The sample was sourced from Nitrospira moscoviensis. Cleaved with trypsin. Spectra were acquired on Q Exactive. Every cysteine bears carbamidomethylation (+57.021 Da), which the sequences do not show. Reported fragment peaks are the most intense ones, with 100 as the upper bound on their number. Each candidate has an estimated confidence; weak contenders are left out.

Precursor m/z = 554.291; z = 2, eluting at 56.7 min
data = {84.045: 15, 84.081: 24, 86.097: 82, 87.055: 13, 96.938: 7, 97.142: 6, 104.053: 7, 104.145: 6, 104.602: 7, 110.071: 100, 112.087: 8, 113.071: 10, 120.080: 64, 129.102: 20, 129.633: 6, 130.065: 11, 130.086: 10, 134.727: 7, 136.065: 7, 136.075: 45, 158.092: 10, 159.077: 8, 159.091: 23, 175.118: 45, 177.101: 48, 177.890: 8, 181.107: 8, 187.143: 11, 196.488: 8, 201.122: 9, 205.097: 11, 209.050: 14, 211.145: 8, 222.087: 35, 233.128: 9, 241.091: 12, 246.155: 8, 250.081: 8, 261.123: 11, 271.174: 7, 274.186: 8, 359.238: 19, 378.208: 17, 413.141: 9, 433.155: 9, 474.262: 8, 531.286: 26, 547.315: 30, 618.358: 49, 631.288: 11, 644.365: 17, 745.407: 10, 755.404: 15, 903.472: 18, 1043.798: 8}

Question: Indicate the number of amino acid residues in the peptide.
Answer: Peptide length = 11 residues.

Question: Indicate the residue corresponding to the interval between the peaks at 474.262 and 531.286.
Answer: Spacing 57.024 -> glycine (G), residue mass 57.021.

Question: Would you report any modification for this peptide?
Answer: Yes. Reportable: deamidation on N8.

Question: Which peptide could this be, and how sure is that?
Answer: GFGTTIGN[Deamidated]ALR
ID confidence: very strong

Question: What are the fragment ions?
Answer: 175.118 [y1], 359.238 [y3], 474.262 [y4], 531.286 [y5], 644.365 [y6], 745.407 [y7], 903.472 [y9], 205.097 [b2], 158.092 [y1-17], 271.174 [y2-17], 177.101 [a2], 86.097 [L/I immonium], 112.087 [R-17 immonium], 120.080 [F immonium]

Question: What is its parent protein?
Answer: DNA-directed RNA polymerase subunit alpha (rpoA, A0A0K2G9L2), residues 36 to 46.

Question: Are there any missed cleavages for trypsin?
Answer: None present.

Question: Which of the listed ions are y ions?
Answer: y1, y3, y4, y5, y6, y7 and y9.

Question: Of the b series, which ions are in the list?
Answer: b2.